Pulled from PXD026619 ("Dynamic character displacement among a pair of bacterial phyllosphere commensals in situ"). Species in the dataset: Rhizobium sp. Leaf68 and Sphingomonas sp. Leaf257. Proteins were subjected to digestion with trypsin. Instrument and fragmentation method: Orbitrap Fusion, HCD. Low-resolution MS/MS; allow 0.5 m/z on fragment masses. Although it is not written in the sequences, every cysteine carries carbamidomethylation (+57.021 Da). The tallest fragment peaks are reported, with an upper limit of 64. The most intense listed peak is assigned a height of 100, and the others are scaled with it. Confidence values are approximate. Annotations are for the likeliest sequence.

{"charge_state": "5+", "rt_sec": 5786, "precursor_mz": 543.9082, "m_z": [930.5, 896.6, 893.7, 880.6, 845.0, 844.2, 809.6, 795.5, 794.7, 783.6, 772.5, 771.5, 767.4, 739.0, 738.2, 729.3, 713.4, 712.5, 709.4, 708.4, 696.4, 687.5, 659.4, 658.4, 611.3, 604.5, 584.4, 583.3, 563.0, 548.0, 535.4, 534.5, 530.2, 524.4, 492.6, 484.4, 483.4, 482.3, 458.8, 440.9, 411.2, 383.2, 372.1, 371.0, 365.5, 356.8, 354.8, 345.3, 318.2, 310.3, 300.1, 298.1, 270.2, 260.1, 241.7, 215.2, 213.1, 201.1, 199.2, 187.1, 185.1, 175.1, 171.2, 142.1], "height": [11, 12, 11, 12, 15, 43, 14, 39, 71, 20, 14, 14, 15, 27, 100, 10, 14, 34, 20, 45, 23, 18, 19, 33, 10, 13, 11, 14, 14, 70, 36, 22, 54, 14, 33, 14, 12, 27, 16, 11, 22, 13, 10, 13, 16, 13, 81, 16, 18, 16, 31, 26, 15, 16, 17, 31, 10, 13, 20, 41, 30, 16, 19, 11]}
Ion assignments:
738.2,y13^2
354.8,y6^2
794.7,y14^2
530.2,y14^3
708.4,y6
844.2,y15^2
187.1,a2
492.6,y13^3
215.2,b2
300.1,a3
482.3,y4
411.2,b4-H2O
709.4,y6 13C
687.5,y12^2
241.7,y4^2
310.3,b3-H2O
458.8,y12^3
175.1,y1
345.3,y3
930.5,b9
893.7,y16^2
611.3,y5
Call: LTLTLESGDVVITLRPDLAPEHVAR - firm, 99%
Calculated monoisotopic mass: 2714.4967 Da
Error: +2.9 ppm
Residues whose order the peaks leave open: L1-T2, L3-D9, L14-A19, V23-A24